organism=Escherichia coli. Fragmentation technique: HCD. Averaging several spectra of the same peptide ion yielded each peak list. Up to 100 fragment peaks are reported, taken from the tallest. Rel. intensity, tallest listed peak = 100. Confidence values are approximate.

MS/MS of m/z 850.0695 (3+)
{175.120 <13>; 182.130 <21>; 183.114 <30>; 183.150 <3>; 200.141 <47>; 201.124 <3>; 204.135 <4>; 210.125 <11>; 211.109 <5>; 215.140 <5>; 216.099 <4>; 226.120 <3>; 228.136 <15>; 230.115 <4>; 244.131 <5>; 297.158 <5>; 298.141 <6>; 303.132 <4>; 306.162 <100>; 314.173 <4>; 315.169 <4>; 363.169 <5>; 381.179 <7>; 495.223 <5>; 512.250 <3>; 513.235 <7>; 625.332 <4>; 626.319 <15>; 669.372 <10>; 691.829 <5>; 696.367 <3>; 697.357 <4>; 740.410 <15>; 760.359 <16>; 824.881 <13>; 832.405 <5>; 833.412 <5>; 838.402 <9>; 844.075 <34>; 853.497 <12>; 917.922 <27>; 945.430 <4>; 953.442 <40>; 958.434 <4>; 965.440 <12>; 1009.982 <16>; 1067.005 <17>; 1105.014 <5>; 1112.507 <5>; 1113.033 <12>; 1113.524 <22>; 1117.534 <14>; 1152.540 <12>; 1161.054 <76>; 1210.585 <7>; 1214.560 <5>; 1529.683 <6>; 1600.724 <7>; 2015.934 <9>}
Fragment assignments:
175.120: y1
306.162: y2
965.440: y7
1112.507: y8
691.829: y10++
760.359: y11++
824.881: y12++
917.922: y13++
953.442: y14++
1009.982: y15++
1067.005: y16++
1117.534: y17++
1161.054: y18++
1210.585: y19++
228.136: b2
315.169: b3
1152.540: y18-NH3++
210.125: b2-H2O
211.109: b2-NH3
297.158: b3-H2O
298.141: b3-NH3
512.250: b5-H2O
513.235: b5-NH3
625.332: b6-H2O
626.319: b6-NH3
696.367: b7-H2O
697.357: b7-NH3
832.405: b14-NH3++
1113.033: b18-H2O++
1113.524: b18-NH3++
200.141: a2
844.075: precursor-H2O+++
216.099: TN internal
303.132: STN internal
Top candidate: QVSTNLAWEHNRFPWNFDMR - 99%
Modified residues: none | Share of listed intensity explained: 75%